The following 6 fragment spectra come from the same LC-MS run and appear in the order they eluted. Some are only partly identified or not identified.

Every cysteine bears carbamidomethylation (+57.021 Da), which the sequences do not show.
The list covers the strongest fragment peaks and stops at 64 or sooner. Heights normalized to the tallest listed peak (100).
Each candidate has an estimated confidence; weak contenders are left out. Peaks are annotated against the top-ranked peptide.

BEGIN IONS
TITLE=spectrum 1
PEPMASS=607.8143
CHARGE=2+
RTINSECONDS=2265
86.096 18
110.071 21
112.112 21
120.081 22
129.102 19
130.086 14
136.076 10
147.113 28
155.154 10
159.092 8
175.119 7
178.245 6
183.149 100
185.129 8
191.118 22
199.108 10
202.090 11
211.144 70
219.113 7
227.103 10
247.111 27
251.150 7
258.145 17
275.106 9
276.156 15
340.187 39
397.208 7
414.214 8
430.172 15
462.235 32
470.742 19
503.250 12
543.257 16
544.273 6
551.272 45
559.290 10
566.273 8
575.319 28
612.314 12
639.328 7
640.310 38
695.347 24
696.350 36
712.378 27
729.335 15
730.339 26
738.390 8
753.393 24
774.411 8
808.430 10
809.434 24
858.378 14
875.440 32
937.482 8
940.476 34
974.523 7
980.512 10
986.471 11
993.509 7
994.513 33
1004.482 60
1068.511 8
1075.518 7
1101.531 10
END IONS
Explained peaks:
| m/z | ion |
|---|---|
| 147.113 | y1 |
| 276.156 | y2 |
| 462.235 | y3 |
| 575.319 | y4 |
| 712.378 | y5 |
| 875.440 | y6 |
| 1004.482 | y7 |
| 1075.518 | y8 |
| 211.144 | b2 |
| 340.187 | b3 |
| 503.250 | b4 |
| 640.310 | b5 |
| 753.393 | b6 |
| 1068.511 | b8 |
| 129.102 | y1-H2O |
| 130.086 | y1-NH3 |
| 258.145 | y2-H2O |
| 695.347 | y5-NH3 |
| 986.471 | y7-H2O |
| 112.112 | a1 |
| 183.149 | a2 |
| 612.314 | a5 |
| 251.150 | internal-HL |
| 414.214 | internal-YHL |
| 430.172 | internal-EYH |
| 543.257 | internal-EYHL |
| 566.273 | internal-HLWE |
| 86.096 | Imm-L/I |
| 110.071 | Imm-H |
| 136.076 | Imm-Y |
| 159.092 | Imm-W |
Top candidate: [Delta:H(2)C(2)]-LAEYHLWEK
Probability correct: 0.70
Close rivals: other 0.30
Observed mass: 1213.614 Da

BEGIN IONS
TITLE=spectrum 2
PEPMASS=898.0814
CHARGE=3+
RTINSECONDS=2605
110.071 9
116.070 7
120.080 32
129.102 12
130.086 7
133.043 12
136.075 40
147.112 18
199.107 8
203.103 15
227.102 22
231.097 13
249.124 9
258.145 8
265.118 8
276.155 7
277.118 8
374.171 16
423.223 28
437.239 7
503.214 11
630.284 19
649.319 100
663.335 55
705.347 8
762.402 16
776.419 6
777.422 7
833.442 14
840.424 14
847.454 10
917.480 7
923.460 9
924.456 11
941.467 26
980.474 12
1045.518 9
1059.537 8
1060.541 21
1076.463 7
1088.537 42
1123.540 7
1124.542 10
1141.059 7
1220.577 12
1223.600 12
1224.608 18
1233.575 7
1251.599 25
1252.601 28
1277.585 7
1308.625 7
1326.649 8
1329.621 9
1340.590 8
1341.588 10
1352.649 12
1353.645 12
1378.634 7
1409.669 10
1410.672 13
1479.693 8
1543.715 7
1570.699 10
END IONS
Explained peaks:
| m/z | ion |
|---|---|
| 231.097 | b2 |
| 630.284 | b5 |
| 840.424 | b7 |
| 941.467 | b8 |
| 1088.537 | b9 |
| 1251.599 | b10 |
| 1352.649 | b11 |
| 1409.669 | b12 |
| 923.460 | b8-H2O |
| 203.103 | a2 |
| 1060.541 | a9 |
| 1223.600 | a10 |
| 374.171 | internal-PEF |
| 503.214 | internal-PEFE |
| 120.080 | Imm-F |
| 133.043 | Imm-C(cam) |
| 136.075 | Imm-Y |
| 924.456 | b8-H2O isotope |
| 1224.608 | a10 isotope |
| 1252.601 | b10 isotope |
| 1353.645 | b11 isotope |
| 1410.672 | b12 isotope |
Top candidate: TEENRPLTFYTGCEMALPEFER as its M+2 isotope
Probability correct: 0.90
Intensity explained: 43% | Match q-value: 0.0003 | Observed mass: 2691.222 Da (M+2 peak)

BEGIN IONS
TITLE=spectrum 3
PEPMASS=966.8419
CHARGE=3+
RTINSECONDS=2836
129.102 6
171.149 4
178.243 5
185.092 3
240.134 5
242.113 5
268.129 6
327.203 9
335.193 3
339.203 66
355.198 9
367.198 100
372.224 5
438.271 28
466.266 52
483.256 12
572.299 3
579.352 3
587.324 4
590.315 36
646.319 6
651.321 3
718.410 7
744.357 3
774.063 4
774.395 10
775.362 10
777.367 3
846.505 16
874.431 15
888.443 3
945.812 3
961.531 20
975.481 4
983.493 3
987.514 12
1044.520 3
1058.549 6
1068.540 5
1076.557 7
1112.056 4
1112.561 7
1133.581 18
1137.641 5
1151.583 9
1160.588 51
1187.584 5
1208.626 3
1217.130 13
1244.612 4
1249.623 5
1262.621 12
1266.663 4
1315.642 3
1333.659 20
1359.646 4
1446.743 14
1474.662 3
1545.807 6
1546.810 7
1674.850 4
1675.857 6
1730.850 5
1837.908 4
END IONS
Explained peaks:
| m/z | ion |
|---|---|
| 335.193 | y3 |
| 590.315 | y6 |
| 718.410 | y7 |
| 846.505 | y8 |
| 961.531 | y9 |
| 1058.549 | y10 |
| 1244.612 | y12 |
| 1315.642 | y13 |
| 1151.583 | y22(2+) |
| 129.102 | y1-H2O |
| 572.299 | y6-H2O |
| 268.129 | b3-H2O |
| 367.198 | b4-H2O |
| 466.266 | b5-H2O |
| 579.352 | b6-H2O |
| 242.113 | internal-PSG |
| 355.198 | internal-LPSG |
| 372.224 | internal-DKK |
| 483.256 | internal-PSGLQ |
| 646.319 | internal-PSGLQY |
Top candidate: EGVVVLPSGLQYEVIAEGN[Ammonia-loss]DKKPSATSK
Probability correct: 0.40
Close rivals: other 0.60
Observed mass: 2897.504 Da

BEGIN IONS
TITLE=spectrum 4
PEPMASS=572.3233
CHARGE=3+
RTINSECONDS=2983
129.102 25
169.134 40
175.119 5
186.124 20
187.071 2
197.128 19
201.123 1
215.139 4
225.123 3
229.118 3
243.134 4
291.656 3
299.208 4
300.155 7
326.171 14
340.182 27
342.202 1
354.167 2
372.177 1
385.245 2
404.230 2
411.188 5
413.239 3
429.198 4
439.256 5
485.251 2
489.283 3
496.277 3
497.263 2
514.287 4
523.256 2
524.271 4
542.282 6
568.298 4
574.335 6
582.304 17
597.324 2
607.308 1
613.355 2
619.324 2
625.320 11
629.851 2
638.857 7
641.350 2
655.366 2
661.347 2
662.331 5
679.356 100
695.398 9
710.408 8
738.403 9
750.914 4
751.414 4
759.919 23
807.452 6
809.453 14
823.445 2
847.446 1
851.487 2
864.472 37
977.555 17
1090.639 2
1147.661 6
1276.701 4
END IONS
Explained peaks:
| m/z | ion |
|---|---|
| 175.119 | y1 |
| 485.251 | y3 |
| 582.304 | y4 |
| 291.656 | y4(2+) |
| 679.356 | y5 |
| 340.182 | y5(2+) |
| 807.452 | y6 |
| 404.230 | y6(2+) |
| 864.472 | y7 |
| 977.555 | y8 |
| 489.283 | y8(2+) |
| 1090.639 | y9 |
| 1147.661 | y10 |
| 574.335 | y10(2+) |
| 1276.701 | y11 |
| 638.857 | y11(2+) |
| 695.398 | y12(2+) |
| 759.919 | y13(2+) |
| 809.453 | y14(2+) |
| 197.128 | b2 |
| 326.171 | b3 |
| 439.256 | b4 |
| 568.298 | b5 |
| 625.320 | b6 |
| 738.403 | b7 |
| 851.487 | b8 |
| 662.331 | y5-NH3 |
| 847.446 | y7-NH3 |
| 629.851 | y11-H2O(2+) |
| 750.914 | y13-H2O(2+) |
| 751.414 | y13-NH3(2+) |
| 607.308 | b6-H2O |
| 169.134 | a2 |
| 597.324 | a6 |
| 710.408 | a7 |
| 186.124 | internal-GK |
| 187.071 | internal-EG |
| 201.123 | internal-VE-CO |
| 215.139 | internal-EL-CO |
| 225.123 | internal-EL-H2O |
| 229.118 | internal-VE |
| 243.134 | internal-EL |
| 299.208 | internal-LGK |
| 300.155 | internal-LEG |
| 342.202 | internal-VEL |
| 354.167 | internal-ELE-H2O |
| 372.177 | internal-ELE |
| 413.239 | internal-LEGL |
| 429.198 | internal-ELEG |
Top candidate: PVELEGLLGKPPFYR
Probability correct: 0.99
Intensity explained: 88% | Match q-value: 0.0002 | Protein: Lon protease (lon, A0A2M8TTH5) | Observed mass: 1713.948 Da

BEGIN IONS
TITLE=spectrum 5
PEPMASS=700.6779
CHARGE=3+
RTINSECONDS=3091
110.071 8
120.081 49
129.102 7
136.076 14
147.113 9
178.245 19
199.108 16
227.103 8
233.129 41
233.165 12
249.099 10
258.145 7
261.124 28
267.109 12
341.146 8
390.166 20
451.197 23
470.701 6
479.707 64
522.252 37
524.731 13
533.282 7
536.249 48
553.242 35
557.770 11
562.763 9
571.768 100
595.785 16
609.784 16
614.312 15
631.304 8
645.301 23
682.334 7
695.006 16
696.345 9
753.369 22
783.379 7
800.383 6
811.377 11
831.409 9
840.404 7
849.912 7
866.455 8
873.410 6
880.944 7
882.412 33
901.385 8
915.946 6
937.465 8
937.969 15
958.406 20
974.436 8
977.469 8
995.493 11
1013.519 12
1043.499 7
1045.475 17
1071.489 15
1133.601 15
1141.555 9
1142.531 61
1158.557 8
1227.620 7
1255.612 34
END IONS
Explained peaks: no ion series assigned
Top candidate: unknown
Observed mass: 2099.012 Da

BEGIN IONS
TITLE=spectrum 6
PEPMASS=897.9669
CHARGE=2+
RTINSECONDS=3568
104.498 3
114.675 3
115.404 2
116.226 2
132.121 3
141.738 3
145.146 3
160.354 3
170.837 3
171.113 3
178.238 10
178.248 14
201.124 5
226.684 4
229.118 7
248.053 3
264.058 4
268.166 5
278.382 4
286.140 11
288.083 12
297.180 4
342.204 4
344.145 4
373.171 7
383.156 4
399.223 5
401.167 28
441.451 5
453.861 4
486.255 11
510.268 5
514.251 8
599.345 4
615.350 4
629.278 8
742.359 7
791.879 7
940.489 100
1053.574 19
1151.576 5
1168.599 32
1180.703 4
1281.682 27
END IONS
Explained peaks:
| m/z | ion |
|---|---|
| 510.268 | y4 |
| 940.489 | y8 |
| 1053.574 | y9 |
| 1168.599 | y10 |
| 1281.682 | y11 |
| 229.118 | b2 |
| 344.145 | b3 |
| 401.167 | b4 |
| 514.251 | b5 |
| 742.359 | b7 |
| 1151.576 | y10-NH3 |
| 383.156 | b4-H2O |
| 201.124 | a2 |
| 373.171 | a4 |
| 486.255 | a5 |
| 171.113 | internal-GL |
| 286.140 | internal-DGL |
| 288.083 | internal-DDG |
| 342.204 | internal-LLD |
| 399.223 | internal-DGLL |
Top candidate: IDDGLLDIPFSVTSFR
Probability correct: 0.99
Intensity explained: 74% | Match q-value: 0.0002 | Observed mass: 1793.919 Da

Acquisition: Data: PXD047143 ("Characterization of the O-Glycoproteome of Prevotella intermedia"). Species: Prevotella intermedia ATCC 25611 = DSM 20706. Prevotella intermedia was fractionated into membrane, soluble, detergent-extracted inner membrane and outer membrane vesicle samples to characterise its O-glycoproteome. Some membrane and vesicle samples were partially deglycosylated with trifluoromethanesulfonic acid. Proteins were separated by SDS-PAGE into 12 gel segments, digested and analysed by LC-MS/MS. Recorded for this sample: strain: ATCC 25611. Digestion of the proteins employed trypsin. Acquired on Orbitrap Fusion Lumos with HCD.